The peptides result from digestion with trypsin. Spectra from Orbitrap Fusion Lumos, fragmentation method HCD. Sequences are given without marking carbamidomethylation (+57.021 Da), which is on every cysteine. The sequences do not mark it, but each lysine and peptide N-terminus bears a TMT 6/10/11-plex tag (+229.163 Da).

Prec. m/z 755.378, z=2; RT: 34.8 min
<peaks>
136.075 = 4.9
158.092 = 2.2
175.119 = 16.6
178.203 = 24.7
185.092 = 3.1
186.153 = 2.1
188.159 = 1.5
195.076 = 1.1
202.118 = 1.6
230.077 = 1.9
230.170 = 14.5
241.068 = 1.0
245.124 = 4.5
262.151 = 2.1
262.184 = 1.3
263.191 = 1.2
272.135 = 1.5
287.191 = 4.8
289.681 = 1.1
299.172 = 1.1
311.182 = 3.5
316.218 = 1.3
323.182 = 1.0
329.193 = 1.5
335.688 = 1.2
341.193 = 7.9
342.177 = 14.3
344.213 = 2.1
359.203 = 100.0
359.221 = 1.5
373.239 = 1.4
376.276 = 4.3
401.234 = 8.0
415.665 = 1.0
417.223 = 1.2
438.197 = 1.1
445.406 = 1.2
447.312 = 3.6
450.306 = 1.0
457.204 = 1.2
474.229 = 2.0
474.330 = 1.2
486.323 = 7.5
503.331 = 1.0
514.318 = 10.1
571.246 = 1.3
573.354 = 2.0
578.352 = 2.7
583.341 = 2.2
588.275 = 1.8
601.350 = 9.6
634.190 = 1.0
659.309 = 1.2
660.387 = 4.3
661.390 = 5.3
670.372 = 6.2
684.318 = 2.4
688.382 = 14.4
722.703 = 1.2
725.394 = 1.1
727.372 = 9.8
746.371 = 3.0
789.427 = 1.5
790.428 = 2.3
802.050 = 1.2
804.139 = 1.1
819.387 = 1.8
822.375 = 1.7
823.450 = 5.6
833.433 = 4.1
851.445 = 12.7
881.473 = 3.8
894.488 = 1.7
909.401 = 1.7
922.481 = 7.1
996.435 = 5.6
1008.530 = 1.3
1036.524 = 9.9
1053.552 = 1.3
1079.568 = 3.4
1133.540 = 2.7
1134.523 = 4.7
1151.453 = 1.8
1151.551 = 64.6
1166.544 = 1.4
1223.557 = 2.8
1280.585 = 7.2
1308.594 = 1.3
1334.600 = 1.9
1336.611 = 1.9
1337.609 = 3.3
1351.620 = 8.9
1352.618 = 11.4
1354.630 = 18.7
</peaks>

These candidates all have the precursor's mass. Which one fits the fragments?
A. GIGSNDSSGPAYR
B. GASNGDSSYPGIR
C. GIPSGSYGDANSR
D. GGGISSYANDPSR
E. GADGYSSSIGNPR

D
How many b and y ions match? 3 for A, 3 for B, 4 for C, 21 for D and 3 for E.

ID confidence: 0.99
Ions assigned: imm Y 136.075 | y1-NH3 158.092 | y1 175.119 | PS internal 185.092 | ND internal 230.077 | whole tag 230.170 | y2-NH3 245.124 | y2 262.151 | b1 287.191 | a2 316.218 | y3-H2O 341.193 | y3-NH3 342.177 | b2 344.213 | y3 359.203 | a3 373.239 | b3 401.234 | y4-NH3 457.204 | y4 474.229 | a4 486.323 | b4 514.318 | y5-NH3 571.246 | a5 573.354 | b5-H2O 583.341 | y5 588.275 | b5 601.350 | y6 659.309 | a6 660.387 | b6-H2O 670.372 | b6 688.382 | precursor-H2O++ 746.371 | y7 822.375 | a7 823.450 | b7-H2O 833.433 | b7 851.445 | a8 894.488 | y8 909.401 | b8 922.481 | y9 996.435 | a9 1008.530 | b9 1036.524 | b10-H2O 1133.540 | b10-NH3 1134.523 | b10 1151.551 | y11 1166.544 | y12 1223.557